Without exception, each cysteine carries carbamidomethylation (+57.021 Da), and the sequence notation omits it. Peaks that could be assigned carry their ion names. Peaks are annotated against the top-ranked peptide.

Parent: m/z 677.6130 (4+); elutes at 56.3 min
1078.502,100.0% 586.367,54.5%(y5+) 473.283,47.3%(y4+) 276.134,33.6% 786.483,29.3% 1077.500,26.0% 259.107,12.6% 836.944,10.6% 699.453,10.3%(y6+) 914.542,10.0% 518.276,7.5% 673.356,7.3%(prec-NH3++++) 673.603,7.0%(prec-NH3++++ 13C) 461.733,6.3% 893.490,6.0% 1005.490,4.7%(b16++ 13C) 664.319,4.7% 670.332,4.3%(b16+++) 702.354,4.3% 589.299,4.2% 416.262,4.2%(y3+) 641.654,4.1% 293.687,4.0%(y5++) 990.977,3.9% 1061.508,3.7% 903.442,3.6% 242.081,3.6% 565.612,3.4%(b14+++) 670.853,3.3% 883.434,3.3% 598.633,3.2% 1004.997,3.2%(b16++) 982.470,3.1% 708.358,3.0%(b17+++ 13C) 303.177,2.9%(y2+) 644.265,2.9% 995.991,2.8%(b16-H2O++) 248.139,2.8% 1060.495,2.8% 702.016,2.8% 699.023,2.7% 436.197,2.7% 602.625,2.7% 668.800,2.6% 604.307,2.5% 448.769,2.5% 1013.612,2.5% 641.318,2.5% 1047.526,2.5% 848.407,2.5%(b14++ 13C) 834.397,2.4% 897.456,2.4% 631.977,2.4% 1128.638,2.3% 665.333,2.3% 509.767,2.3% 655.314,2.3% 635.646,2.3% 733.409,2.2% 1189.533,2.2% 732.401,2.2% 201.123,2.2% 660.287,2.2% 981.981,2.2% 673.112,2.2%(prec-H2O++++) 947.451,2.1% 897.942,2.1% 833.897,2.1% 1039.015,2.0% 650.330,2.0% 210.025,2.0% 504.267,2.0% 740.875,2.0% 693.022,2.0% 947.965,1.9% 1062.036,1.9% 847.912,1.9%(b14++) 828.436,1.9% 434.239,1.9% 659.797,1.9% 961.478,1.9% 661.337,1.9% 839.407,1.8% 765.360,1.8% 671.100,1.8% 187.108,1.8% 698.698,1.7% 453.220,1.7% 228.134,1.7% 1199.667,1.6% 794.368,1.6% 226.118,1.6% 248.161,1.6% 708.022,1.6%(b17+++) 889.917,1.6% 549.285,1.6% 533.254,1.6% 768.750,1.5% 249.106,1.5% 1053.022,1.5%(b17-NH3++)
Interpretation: HWASSPLHIM(+15.99)DFQKWKLIGLQR
Estimated confidence: fairly confident, 90%
Other possibilities: none
Elemental formula: C126H191N35O30S | Calculated mass: 2706.4217 Da | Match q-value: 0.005 | Protein: Guanine nucleotide exchange protein SMCR8 (SMCR8, Q8TEV9) | Protein positions: 766-787 | Order not shown by the fragments: H1-K14, W15-K16, Q21-R22

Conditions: Species: Homo sapiens. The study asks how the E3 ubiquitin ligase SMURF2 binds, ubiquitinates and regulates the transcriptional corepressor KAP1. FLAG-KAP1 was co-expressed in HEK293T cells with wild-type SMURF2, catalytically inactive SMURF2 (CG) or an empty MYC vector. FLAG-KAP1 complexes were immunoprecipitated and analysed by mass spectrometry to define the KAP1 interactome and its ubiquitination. HEK293T cells co-transfected (PEI); NP-40 lysis; anti-FLAG (or anti-MYC) immunoprecipitation; urea elution; LC-MS/MS on Q Exactive; Proteome Discoverer searches including GlyGly (ubiquitin remnant) and phospho modifications. Experimental condition: strain: HEK293T; material: cells; genotype: FLAG-KAP1 overexpression. Enzyme used for proteolysis: trypsin. Instrument and fragmentation method: Q Exactive, HCD.